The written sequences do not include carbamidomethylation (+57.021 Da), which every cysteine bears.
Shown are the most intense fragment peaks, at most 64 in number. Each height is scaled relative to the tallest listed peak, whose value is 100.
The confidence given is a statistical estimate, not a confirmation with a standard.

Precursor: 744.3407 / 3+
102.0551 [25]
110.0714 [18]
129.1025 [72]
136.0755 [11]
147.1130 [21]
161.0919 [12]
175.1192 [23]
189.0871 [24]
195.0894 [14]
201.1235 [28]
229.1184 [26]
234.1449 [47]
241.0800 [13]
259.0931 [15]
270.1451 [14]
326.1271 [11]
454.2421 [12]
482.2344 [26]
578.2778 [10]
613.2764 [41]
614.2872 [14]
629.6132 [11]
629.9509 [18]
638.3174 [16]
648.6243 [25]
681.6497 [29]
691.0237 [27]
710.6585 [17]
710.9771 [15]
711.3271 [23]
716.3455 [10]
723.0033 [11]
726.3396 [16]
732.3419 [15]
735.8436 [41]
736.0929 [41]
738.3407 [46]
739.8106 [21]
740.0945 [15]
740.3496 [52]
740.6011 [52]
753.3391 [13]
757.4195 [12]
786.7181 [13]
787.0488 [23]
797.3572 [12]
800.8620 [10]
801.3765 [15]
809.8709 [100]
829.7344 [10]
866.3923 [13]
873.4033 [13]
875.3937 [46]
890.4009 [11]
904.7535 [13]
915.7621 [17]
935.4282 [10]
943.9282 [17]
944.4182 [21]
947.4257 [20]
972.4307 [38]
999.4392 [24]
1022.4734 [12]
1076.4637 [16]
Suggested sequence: TSVGHMPSTKEEGHDFQESK 99%
Mods: none
Calculated mass: 2229.9961 Da
Precursor mass error: +1.9 ppm
Matched intensity: 57%
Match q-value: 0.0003
Specificity: one end was not made by the enzyme
Residues the ladder does not order: P7-S8, T9-E11, F16-E18
Peak identities: y14++ (809.8709) | y1-H2O (129.1025) | y2 (234.1449) | parent-H2O+++ (738.3407) | y15++ (875.3937) | b6 (613.2764) | y17++ (972.4307) | y18+++ (681.6497) | b5 (482.2344) | y17+++ (648.6243) | imm E (102.0551) | b18++ (999.4392) | b2 (189.0871) | y1 (147.1130) | y8 (947.4257) | imm H (110.0714) | y19+++ (710.6585) | y16++ (943.9282) | y5 (638.3174) | y9 (1076.4637) | internal EE (259.0931) | internal GH (195.0894) | b3-H2O (270.1451) | y6 (753.3391) | y15-H2O++ (866.3923) | internal EE-H2O (241.0800) | b8 (797.3572) | a2 (161.0919) | a5 (454.2421) | internal GHM (326.1271) | y7 (890.4009) | y14-H2O++ (800.8620) | b11++ (578.2778)

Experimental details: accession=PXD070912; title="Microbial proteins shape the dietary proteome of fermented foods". Sample details: material: tempeh; extract: SDS lysate, S-Trap tryptic peptides. Protein cleavage by trypsin. Tandem mass spectra were obtained on Orbitrap Exploris 480 by means of HCD fragmentation.